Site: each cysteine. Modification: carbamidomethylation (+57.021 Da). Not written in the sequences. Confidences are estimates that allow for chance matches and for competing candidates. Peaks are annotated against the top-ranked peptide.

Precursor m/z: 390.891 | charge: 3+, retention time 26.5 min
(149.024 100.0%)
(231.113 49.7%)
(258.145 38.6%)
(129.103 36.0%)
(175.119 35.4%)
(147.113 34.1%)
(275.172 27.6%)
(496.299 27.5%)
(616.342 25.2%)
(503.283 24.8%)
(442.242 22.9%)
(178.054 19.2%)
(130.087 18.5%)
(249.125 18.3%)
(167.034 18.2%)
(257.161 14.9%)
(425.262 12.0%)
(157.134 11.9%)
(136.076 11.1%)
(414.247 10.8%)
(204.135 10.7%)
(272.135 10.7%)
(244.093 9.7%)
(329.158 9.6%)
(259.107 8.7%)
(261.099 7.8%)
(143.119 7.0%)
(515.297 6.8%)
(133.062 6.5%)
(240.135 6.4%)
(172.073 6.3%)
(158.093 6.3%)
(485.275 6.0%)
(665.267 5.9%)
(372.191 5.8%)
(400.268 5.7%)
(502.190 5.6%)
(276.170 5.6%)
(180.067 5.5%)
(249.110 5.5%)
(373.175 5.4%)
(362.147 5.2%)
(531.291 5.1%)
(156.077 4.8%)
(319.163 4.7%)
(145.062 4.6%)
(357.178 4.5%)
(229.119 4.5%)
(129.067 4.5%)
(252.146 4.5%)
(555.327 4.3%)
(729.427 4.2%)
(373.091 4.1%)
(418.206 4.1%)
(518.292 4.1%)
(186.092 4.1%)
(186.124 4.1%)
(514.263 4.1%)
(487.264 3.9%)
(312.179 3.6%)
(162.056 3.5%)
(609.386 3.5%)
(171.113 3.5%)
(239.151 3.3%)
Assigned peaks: 147.113 y1, 400.268 y3, 515.297 y4, 616.342 y5, 729.427 y6, 272.135 b2, 329.158 b3, 442.242 b4, 555.327 b5, 129.103 y1-H2O, 130.087 y1-NH3, 156.077 b3-H2O²⁺, 414.247 a4
Top hit: RDGLLTDRPK (confident)
Modifications: none
Molecular formula: C49H87N17O16
Intensity explained: 24%
Cleavages seen: 7 of 9
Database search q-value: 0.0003
Source protein: RCK N-terminal domain-containing protein (CHLRE_04g220200v5, A0A2K3DU70)
Location: 180-189
Neutral mass: 1169.651 Da

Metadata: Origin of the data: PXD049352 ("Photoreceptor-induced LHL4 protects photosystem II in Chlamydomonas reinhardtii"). Organism(s): Chlamydomonas reinhardtii. Enzyme used for proteolysis: trypsin. These spectra were measured on Orbitrap Exploris 480.